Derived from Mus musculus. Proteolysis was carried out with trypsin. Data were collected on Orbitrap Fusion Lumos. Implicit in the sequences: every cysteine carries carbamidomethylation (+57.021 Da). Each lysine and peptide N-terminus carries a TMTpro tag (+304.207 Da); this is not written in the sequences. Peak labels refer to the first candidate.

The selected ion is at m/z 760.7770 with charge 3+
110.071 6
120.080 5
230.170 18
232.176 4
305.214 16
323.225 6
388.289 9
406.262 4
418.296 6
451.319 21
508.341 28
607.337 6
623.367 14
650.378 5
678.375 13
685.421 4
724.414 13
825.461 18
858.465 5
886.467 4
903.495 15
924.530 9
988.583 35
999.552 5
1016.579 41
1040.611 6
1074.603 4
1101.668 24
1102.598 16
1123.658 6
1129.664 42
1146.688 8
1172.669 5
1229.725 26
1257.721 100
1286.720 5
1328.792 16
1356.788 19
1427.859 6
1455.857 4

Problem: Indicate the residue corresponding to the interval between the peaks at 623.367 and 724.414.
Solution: A residue mass of 101.048, that of threonine (T), matches the observed gap of 101.047.

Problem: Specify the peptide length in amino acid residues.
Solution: Peptide length = 16 residues.

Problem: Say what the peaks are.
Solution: tag ion (305.214), y1 (451.319), y2 (508.341), y15+++ (607.337), y3 (623.367), y4 (724.414), y5 (825.461), b6-NH3 (886.467), b6 (903.495), y6 (924.530), a7 (988.583), b7-NH3 (999.552), b7 (1016.579), a8 (1101.668), b8 (1129.664), a9 (1229.725), b9 (1257.721), a10 (1328.792), b10 (1356.788), a11 (1427.859), b11 (1455.857)

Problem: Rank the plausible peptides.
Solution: RPNSGSLIQVVTTDGK
P(correct): 99%